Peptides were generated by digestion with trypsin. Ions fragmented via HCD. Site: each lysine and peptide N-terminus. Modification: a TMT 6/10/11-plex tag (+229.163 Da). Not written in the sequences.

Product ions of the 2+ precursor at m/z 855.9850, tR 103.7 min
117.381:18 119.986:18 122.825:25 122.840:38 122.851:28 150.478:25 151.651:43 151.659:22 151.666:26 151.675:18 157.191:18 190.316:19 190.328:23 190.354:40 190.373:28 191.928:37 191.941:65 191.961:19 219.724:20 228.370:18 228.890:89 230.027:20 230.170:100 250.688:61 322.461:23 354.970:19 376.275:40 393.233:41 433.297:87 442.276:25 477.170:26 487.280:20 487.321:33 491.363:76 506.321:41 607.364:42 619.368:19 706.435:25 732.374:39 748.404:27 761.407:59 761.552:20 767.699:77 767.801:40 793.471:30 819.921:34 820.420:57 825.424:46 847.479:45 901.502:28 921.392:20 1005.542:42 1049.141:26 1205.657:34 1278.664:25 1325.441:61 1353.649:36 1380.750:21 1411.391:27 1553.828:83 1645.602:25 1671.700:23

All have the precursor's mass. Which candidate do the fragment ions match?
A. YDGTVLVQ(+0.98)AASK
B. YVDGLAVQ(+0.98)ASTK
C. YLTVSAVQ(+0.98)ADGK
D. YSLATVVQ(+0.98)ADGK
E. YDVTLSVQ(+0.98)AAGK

YLTVSAVQ(+0.98)ADGK, candidate C. Matched b and y ions per candidate: 2 for A, 2 for B, 13 for C, 7 for D and 4 for E.

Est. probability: 0.99
Marked peaks: {"230.170": "tag ion", "376.275": "y1", "393.233": "b1", "433.297": "y2", "506.321": "b2", "607.364": "b3", "619.368": "y4", "706.435": "b4", "748.404": "y5", "793.471": "b5", "847.479": "y6", "1005.542": "y8", "1205.657": "y10", "1278.664": "b10"}